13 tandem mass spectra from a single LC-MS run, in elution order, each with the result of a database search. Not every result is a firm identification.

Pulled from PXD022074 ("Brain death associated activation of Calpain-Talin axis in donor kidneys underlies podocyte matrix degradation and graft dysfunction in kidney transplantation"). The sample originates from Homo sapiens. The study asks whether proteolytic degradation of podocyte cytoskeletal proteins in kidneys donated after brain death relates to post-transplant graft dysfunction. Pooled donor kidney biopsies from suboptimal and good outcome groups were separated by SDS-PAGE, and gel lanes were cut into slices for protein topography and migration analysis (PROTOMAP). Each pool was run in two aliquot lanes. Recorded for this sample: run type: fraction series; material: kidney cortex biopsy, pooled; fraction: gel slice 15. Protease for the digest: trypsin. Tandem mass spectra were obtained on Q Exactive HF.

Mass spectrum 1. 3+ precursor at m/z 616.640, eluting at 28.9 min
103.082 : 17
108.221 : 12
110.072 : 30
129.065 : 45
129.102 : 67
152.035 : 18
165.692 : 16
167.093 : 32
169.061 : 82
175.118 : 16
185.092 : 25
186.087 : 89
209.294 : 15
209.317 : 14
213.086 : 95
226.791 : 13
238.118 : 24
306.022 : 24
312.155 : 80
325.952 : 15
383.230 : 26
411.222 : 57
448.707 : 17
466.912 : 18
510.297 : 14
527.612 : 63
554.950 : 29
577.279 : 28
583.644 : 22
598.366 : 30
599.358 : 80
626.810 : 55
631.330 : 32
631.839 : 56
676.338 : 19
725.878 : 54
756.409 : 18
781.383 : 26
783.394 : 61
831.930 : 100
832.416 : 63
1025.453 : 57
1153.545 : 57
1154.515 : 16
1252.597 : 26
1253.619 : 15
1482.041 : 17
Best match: GQPDVVVKEDE[Carbamidomethyl]EYKR 0.35 or GQPDVVVKEDEE[Carbamidomethyl]YKR 0.30 or GQPDVVVKEDEEYK[Carbamidomethyl]R 0.10 or other 0.25
Neutral mass: 1846.898 Da
Identified fragments for the leading candidate: {"b2-NH3": 169.061, "y1": 175.118, "b2": 186.087, "int(PDV)": 312.155, "int(PDVV)": 411.222, "y6++": 448.707, "y13+++": 554.950, "y8++": 577.279, "y9++": 626.810, "y10++": 676.338, "y11++": 725.878, "y5": 781.383, "y12++": 783.394, "y13++": 831.930, "y7": 1025.453, "y8": 1153.545, "y9": 1252.597}

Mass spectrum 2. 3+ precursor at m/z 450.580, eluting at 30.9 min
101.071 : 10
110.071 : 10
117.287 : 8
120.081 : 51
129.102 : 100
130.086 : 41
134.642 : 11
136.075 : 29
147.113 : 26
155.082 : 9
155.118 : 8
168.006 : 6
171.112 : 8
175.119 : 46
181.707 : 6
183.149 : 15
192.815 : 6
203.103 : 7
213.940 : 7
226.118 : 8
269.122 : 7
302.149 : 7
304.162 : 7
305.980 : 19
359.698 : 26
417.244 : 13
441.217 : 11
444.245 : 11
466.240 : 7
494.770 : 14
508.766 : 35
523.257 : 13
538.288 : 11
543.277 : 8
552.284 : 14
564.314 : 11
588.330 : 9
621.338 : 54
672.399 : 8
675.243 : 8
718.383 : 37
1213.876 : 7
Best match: VKTSSQPGFLER isolated at M+1 0.98
Modifications: none
Calculated mass: 1347.7147 Da
Protein's organism: Homo sapiens
Neutral mass: 1348.718 Da (M+1 peak)
Order taken from the database: V1-Q6
Identified fragments: {"Imm-Q": 101.071, "Imm-F": 120.081, "y1": 175.119, "int(PGF)": 302.149, "y2": 304.162, "y6++": 359.698, "y3": 417.244, "prec-H2O+++": 444.245, "y10-H2O++": 552.284, "y4": 564.314, "y5": 621.338, "y6": 718.383}

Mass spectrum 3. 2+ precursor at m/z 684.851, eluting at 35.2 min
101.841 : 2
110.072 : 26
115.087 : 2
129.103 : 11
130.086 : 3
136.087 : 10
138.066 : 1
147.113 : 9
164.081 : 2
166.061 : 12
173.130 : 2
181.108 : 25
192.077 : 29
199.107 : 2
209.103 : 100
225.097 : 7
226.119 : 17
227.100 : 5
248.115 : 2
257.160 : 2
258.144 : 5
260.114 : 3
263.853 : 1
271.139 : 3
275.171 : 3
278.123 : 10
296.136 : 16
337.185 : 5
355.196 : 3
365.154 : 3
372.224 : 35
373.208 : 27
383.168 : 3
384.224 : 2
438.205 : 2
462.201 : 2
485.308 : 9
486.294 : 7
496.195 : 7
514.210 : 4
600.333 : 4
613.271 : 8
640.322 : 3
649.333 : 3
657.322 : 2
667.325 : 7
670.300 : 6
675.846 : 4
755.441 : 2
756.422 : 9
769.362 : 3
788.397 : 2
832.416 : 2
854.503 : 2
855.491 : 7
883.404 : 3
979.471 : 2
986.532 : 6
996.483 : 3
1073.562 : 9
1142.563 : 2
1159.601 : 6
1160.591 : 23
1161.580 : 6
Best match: AHSSMVGVN[Deamidated]LPQK 0.65 or AHSSMVGVNLPQ[Deamidated]K 0.20 or other 0.15
Neutral mass: 1367.687 Da
Identified fragments for the leading candidate: {"Imm-H": 110.072, "y1-H2O": 129.103, "y1-NH3": 130.086, "y1": 147.113, "a2": 181.108, "b2": 209.103, "int(HS)": 225.097, "int(PQ)": 226.119, "y2-H2O": 257.160, "y2-NH3": 258.144, "y2": 275.171, "b3-H2O": 278.123, "b3": 296.136, "y3-NH3": 355.196, "b4-H2O": 365.154, "y3": 372.224, "b4": 383.168, "y4": 485.308, "b5-H2O": 496.195, "b5": 514.210, "y5": 600.333, "b6": 613.271, "y12-H2O++": 640.322, "y12++": 649.333, "b7": 670.300, "prec-H2O++": 675.846, "y7": 756.422, "b8": 769.362, "y8": 855.491, "b10-H2O": 979.471, "y9": 986.532, "y10": 1073.562, "y11": 1160.591}

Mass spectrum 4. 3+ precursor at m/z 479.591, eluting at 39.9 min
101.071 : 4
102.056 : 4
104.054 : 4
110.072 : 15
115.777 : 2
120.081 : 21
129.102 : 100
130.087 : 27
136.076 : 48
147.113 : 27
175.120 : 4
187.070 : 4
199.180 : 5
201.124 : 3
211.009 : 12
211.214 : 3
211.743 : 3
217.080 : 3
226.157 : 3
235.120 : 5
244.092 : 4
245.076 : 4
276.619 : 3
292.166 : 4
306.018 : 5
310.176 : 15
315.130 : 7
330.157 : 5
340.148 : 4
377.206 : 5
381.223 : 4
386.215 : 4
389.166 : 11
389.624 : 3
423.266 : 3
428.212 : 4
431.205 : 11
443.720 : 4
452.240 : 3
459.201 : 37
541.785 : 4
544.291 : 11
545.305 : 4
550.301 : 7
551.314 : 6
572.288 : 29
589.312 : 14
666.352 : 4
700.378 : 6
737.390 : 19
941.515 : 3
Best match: [Acetyl]-RMELKADQLYK 0.85 or other 0.15
Modifications: acetylation on the N-terminus
Calculated mass: 1435.7493 Da
Neutral mass: 1435.751 Da
Order taken from the database: R1-M2
Identified fragments: {"Imm-Q": 101.071, "Imm-E": 102.056, "Imm-M": 104.054, "y1-H2O": 129.102, "y1-NH3": 130.087, "Imm-Y": 136.076, "y1": 147.113, "int(AD)": 187.070, "int(DQ)": 244.092, "y2-H2O": 292.166, "y2": 310.176, "int(ADQ)": 315.130, "b2": 330.157, "b6-H2O++": 377.206, "b6++": 386.215, "y3": 423.266, "int(ADQL)": 428.212, "a3": 431.205, "b7++": 443.720, "b3": 459.201, "a4": 544.291, "y9-H2O++": 545.305, "y4": 551.314, "b4": 572.288, "y5": 666.352, "b5": 700.378, "y6": 737.390}

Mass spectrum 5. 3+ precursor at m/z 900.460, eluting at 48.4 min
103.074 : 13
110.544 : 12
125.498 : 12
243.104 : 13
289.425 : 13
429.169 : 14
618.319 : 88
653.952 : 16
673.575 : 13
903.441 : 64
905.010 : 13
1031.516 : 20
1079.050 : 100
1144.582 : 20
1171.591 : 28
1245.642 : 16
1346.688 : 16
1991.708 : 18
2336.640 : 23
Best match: C[Carbamidomethyl]TVVVRIM[Oxidation]EFTTTLLNTSPEGWK isolated at M+1 0.60 or other 0.40
Neutral mass: 2698.358 Da (M+1 peak)
Identified fragments: {"y9": 1031.516, "y10": 1144.582, "y11": 1245.642, "y12": 1346.688}

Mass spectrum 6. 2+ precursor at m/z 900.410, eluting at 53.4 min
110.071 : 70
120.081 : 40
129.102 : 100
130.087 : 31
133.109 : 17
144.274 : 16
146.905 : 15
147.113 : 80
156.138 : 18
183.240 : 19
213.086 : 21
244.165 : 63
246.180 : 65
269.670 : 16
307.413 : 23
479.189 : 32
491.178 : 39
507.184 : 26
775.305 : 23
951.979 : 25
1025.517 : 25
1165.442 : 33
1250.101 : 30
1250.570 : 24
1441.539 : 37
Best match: [Delta:H(2)C(2)]-EGYDFHSSSEFEIVK 0.90
Modifications: an acetaldehyde adduct on the N-terminus
Calculated mass: 1798.8050 Da
Protein's organism: Homo sapiens
Neutral mass: 1798.805 Da
Order taken from the database: E1-G2, Y3-D4, F5-H6, S7-E10, F11-E12
Identified fragments: {"Imm-H": 110.071, "Imm-F": 120.081, "y1-H2O": 129.102, "y1-NH3": 130.087, "y1": 147.113, "b2": 213.086, "y2": 246.180, "b4": 491.178, "b6": 775.305, "y9": 1025.517, "b10": 1165.442, "b12": 1441.539}

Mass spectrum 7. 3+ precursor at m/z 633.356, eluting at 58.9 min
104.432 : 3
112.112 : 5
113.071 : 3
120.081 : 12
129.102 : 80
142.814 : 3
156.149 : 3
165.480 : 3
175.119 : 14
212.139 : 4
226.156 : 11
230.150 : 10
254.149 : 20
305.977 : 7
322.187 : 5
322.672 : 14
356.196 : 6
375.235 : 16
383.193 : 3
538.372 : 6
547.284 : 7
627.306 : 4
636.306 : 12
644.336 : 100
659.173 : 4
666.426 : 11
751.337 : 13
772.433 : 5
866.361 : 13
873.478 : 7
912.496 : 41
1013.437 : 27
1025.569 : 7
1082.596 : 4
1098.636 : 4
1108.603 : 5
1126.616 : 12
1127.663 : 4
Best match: [Acetyl]-LRLLQMDLTKPGDISR 0.80 or other 0.20
Neutral mass: 1897.046 Da
Identified fragments: {"y1": 175.119, "int(TK-H2O)": 212.139, "int(KP)": 226.156, "int(TK)": 230.150, "y6++": 322.672, "y3": 375.235, "int(PGDI)": 383.193, "b4": 538.372, "y5": 547.284, "y6-NH3": 627.306, "y6": 644.336, "b5": 666.426, "y7": 772.433, "y8": 873.478, "b7": 912.496, "b8": 1025.569, "a9": 1098.636, "b9-H2O": 1108.603, "b9": 1126.616}

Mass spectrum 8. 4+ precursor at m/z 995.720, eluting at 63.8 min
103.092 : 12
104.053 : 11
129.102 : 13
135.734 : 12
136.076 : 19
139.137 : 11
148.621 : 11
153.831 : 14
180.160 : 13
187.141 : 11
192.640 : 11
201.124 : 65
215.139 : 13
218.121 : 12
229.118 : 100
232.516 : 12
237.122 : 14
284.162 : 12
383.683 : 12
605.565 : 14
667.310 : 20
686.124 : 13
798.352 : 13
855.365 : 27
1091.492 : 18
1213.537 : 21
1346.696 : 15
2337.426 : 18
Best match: VEITYTPSDGTQKVTYLVHNFEEGGGVAMGMYNQDK isolated at M+1 0.50 or VEITYTPSDGTQKVTYLVHN[Deamidated]FEEGGGVAMGMYNQDK 0.05 or other 0.45
Neutral mass: 3978.851 Da (M+1 peak)
Identified fragments for the leading candidate: {"Imm-M": 104.053, "y1-H2O": 129.102, "Imm-Y": 136.076, "a2": 201.124, "int(IT)": 215.139, "b2": 229.118, "y5": 667.310, "y6": 798.352, "y7": 855.365, "y30+++": 1091.492, "y11": 1213.537}

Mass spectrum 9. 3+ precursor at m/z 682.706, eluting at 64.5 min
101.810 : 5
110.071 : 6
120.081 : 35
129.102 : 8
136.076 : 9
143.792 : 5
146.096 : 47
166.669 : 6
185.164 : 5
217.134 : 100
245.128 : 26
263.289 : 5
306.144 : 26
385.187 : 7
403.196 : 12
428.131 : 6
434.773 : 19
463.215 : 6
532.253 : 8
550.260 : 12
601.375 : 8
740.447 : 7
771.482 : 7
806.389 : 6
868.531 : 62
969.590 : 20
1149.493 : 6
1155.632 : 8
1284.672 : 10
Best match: [Delta:H(2)C(2)]-AFTGFIVEADTPGIQIGRK 0.85 or other 0.15
Modifications: an acetaldehyde adduct on the N-terminus
Calculated mass: 2045.0946 Da
Protein's organism: Homo sapiens
Neutral mass: 2045.096 Da
Order taken from the database: A1-F2, T3-G4, I6-V7, A9-D10, G13-I14, Q15-K19
Identified fragments: {"Imm-F": 120.081, "y1-H2O": 129.102, "a2": 217.134, "b2": 245.128, "int(FTG)": 306.144, "b4-H2O": 385.187, "b4": 403.196, "y8++": 434.773, "b5-H2O": 532.253, "b5": 550.260, "y5": 601.375, "y7": 771.482, "y8": 868.531, "y9": 969.590, "y11": 1155.632, "y12": 1284.672}

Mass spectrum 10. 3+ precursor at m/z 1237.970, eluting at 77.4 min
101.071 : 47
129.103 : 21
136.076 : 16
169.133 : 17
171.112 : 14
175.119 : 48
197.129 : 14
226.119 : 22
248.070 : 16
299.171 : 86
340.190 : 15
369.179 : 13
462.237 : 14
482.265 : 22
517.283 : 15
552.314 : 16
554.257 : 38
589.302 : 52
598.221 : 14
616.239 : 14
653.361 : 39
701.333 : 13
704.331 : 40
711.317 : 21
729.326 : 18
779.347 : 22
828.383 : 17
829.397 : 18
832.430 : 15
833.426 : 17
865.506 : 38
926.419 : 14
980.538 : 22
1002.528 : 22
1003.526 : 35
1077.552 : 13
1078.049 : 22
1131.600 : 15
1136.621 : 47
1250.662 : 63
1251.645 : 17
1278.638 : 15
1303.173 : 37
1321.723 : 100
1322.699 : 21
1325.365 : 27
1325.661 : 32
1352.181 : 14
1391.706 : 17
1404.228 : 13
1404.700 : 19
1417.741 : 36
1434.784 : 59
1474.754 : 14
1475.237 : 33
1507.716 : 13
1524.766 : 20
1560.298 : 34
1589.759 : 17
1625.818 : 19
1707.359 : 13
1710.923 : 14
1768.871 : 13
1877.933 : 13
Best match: VAQYMADVLEDSKDKVQEN[Deamidated]LLANGVDLVTYITR 0.65 or VAQYMADVLEDSKDKVQ[Deamidated]ENLLANGVDLVTYITR 0.30
Protein's organism: Homo sapiens
Neutral mass: 3710.888 Da
Identified fragments for the leading candidate: {"Imm-Q": 101.071, "Imm-Y": 136.076, "b2": 171.112, "y1": 175.119, "b3": 299.171, "b4": 462.237, "y8-NH3++": 482.265, "y4": 552.314, "y5": 653.361, "b7": 779.347, "y7": 865.506, "y8": 980.538, "y20++": 1131.600, "y10": 1136.621, "y11": 1250.662, "y12": 1321.723, "y24-H2O++": 1352.181, "y25++": 1417.741, "y13": 1434.784, "y27++": 1524.766, "y28++": 1560.298, "y29++": 1625.818, "y30++": 1707.359}

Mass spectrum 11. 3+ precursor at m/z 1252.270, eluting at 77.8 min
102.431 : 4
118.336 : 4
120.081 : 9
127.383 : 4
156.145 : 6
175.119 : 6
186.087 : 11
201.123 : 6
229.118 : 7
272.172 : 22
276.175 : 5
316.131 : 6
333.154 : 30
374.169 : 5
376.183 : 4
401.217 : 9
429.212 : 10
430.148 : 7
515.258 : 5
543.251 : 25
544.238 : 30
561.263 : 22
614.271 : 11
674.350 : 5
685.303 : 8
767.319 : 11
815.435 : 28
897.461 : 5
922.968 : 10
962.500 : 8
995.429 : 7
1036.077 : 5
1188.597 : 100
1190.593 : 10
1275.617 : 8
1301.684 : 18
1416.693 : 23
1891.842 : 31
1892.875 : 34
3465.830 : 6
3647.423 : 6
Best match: HLMSQPLAYHTPDC[Carbamidomethyl]NKQGFIDLPEFPFGLEPR 0.90
Modifications: carbamidomethylation on C14
Calculated mass: 3753.8072 Da
Protein's organism: Homo sapiens
Neutral mass: 3753.788 Da
Cleavage: one end was not made by the enzyme
Order taken from the database: H1-I20, P23-E24, P26-L29
Identified fragments: {"Imm-F": 120.081, "y1": 175.119, "int(QG)": 186.087, "int(ID-CO)": 201.123, "int(ID)": 229.118, "y2": 272.172, "int(QGF)": 333.154, "int(PEF)": 374.169, "int(FID)": 376.183, "y3": 401.217, "y7": 815.435, "y16-NH3++": 922.968, "y8": 962.500, "y10": 1188.597, "b22-NH3++": 1275.617, "y11": 1301.684, "y12": 1416.693}

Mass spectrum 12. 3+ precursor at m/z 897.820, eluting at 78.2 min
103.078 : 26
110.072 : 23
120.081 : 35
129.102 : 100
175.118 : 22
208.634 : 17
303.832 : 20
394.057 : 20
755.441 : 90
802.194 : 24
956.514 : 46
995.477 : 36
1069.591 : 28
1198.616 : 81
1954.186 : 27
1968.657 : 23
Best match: KLDSM[Oxidation]GFTVLATVLELNSPGAIELR isolated at M+1 0.60 or other 0.40
Neutral mass: 2690.438 Da (M+1 peak)
Identified fragments: {"Imm-F": 120.081, "y1": 175.118, "y7": 755.441, "y9": 956.514, "b9": 995.477, "y10": 1069.591}

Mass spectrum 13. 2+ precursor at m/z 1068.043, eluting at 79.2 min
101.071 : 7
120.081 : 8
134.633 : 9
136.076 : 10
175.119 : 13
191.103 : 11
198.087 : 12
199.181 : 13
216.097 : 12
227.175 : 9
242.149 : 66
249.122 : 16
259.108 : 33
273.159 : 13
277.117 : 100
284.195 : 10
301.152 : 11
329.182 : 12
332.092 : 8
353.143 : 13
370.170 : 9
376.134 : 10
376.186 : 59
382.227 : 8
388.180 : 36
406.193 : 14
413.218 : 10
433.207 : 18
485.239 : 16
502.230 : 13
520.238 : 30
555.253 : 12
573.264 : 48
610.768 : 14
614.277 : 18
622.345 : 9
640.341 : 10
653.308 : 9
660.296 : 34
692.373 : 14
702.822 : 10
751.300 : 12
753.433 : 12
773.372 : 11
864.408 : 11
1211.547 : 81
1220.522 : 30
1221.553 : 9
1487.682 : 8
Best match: [Acetyl]-YAVGSAC[Carbamidomethyl]IGGGQGIAVIIQSTA 0.40 or other 0.60
Neutral mass: 2134.071 Da
Identified fragments: {"Imm-Q": 101.071, "Imm-Y": 136.076, "y2": 191.103, "int(QS-H2O)": 198.087, "int(II-CO)": 199.181, "int(QS)": 216.097, "int(II)": 227.175, "int(IQ)": 242.149, "a2": 249.122, "b2-H2O": 259.108, "b2": 277.117, "int(IAV)": 284.195, "int(IQS)": 329.182, "b3": 376.186, "y4-H2O": 388.180, "y4": 406.193, "b4": 433.207, "b5-H2O": 502.230, "b5": 520.238, "b6-H2O": 573.264, "b7": 751.300, "b13": 1220.522}